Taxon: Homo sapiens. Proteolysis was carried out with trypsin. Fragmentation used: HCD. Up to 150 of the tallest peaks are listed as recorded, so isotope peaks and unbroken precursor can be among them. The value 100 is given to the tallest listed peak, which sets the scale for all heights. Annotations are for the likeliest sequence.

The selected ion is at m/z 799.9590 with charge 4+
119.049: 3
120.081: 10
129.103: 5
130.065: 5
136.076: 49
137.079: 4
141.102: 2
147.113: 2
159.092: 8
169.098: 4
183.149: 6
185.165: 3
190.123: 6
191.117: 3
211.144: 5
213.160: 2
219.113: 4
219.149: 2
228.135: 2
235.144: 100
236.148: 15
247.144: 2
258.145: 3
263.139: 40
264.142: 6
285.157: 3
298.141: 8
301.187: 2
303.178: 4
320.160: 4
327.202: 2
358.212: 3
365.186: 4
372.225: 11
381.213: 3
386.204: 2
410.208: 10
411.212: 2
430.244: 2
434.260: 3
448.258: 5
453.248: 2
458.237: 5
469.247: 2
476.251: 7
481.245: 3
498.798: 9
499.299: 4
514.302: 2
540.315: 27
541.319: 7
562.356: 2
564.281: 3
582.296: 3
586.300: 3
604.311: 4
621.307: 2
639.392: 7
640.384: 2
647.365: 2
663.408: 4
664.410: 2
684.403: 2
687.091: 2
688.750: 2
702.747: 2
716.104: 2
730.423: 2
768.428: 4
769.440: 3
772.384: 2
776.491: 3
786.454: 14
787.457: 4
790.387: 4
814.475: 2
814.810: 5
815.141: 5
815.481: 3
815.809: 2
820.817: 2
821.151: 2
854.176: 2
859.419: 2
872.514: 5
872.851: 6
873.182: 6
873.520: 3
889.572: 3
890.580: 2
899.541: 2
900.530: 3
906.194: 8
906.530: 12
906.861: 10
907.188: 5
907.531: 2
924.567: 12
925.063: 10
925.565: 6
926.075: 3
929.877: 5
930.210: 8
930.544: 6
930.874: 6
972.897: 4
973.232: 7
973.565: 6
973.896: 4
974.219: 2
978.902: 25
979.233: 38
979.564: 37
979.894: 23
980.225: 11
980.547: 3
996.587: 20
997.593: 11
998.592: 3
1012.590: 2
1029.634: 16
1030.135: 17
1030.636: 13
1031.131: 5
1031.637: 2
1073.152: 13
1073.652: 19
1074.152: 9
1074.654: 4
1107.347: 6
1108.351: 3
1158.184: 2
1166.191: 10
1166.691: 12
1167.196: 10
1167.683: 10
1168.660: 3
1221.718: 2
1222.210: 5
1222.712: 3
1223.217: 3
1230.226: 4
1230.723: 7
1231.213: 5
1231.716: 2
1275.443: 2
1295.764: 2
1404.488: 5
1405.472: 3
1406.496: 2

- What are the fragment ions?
  235.144 [a2] | 136.076 [imm Y] | 263.139 [b2] | 979.233 [y26³⁺+i] | 979.564 [y26³⁺+2i] | 978.902 [y26³⁺] | 979.894 [y26³⁺+3i] | 1073.652 [y19²⁺+i] | 1030.135 [y18²⁺+i] | 1029.634 [y18²⁺] | 236.148 [a2+i] | 1073.152 [y19²⁺] | 1030.636 [y18²⁺+2i] | 1166.691 [y20²⁺+i] | 906.530 [y24³⁺+i] | 924.567 [y16²⁺] | 925.063 [y16²⁺+i] | 1166.191 [y20²⁺] | 906.861 [y24³⁺+2i] | 120.081 [imm F] | 410.208 [b3] | 1167.196 [y20²⁺+2i] | 1074.152 [y19²⁺+2i] | 906.194 [y24³⁺] | 159.092 [imm W] | 930.210 [y25³⁺+i] | 1230.723 [y21²⁺+i] | 873.182 [y23³⁺+2i] | 264.142 [b2+i] | 872.851 [y23³⁺+i] | 183.149 [internal-PI-CO] | 930.874 [y25³⁺+3i] | 930.544 [y25³⁺+2i] | 925.565 [y16²⁺+2i] | 211.144 [internal-PI] | 129.103 [y1-H2O] | 929.877 [y25³⁺] | 907.188 [y24³⁺+3i] | 1222.210 [y21-NH3²⁺+i] | 1031.131 [y18²⁺+3i] | 872.514 [y23³⁺] | 137.079 [imm Y+i] | 219.113 [internal-FA] | 1230.226 [y21²⁺] | 663.408 [y6] | 1074.654 [y19²⁺+3i] | 320.160 [internal-FAT] | 776.491 [y7] | 889.572 [y8] | 481.245 [b4] | 191.117 [internal-FA-CO] | 1222.712 [y21-NH3²⁺+2i] | 434.260 [y4] | 582.296 [b5] | 564.281 [b5-H2O] | 258.145 [internal-TGV] | 285.157 [internal-GVQ] | 873.520 [y23³⁺+3i] | 1223.217 [y21-NH3²⁺+3i] | 327.202 [internal-PTK] | 147.113 [y1] | 411.212 [b3+i] | 453.248 [a4] | 1295.764 [y11] | 1221.718 [y21-NH3²⁺] | 247.144 [internal-VF] | 219.149 [internal-VF-CO] | 386.204 [internal-TGVQ] | 228.135 [internal-VQ] | 664.410 [y6+i] | 890.580 [y8+i] | 621.307 [b6-H2O] | 562.356 [y5]

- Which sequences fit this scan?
  1. YVFATGVQWSPIPTKIIKYDILTKSSLK (confidence 99%)

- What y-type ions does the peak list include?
  y1, y4, y5, y6, y7, y8, y11, y16, y18, y19, y20, y21, y23, y24, y25 and y26.